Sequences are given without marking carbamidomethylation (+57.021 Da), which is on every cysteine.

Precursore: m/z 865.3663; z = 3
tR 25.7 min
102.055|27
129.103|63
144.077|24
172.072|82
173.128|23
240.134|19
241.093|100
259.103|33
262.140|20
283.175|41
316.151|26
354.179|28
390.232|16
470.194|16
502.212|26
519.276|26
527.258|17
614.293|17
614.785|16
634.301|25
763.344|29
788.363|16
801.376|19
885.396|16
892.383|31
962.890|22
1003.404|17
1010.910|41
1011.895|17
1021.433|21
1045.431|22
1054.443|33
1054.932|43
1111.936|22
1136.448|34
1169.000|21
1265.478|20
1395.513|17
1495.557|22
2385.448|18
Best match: NGSLDSPGKQDTEEDEEEDEKDK (confidence 0.99)
Theoretical neutral mass: 2593.0787 Da | Precursor error: -0.6 ppm | Protein: Nuclear migration protein nudC (NUDC, Q9Y266) | Protein positions: 134-156
Matched peaks: imm E at 102.055, y1-H2O at 129.103, a2 at 144.077, b2 at 172.072, b3-H2O at 241.093, b3 at 259.103, y2 at 262.140, int PGK at 283.175, int SLD at 316.151, b4-H2O at 354.179, y3 at 390.232, b5-NH3 at 470.194, y8-H2O++ at 502.212, y4 at 519.276, y5 at 634.301, y6 at 763.344, y7 at 892.383, y8-H2O at 1003.404, y17++ at 1010.910, y8 at 1021.433, y18-H2O++ at 1045.431, y18++ at 1054.443, y19++ at 1111.936, y9 at 1136.448, y10 at 1265.478

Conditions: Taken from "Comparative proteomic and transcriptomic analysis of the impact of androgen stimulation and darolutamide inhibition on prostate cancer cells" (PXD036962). Organism of origin: Homo sapiens. Conditions of this sample: strain: VCaP; material: prostate cancer cell line. Proteins were cut into peptides with trypsin. For these measurements the instrument was Q Exactive Plus and fragmentation was done by HCD.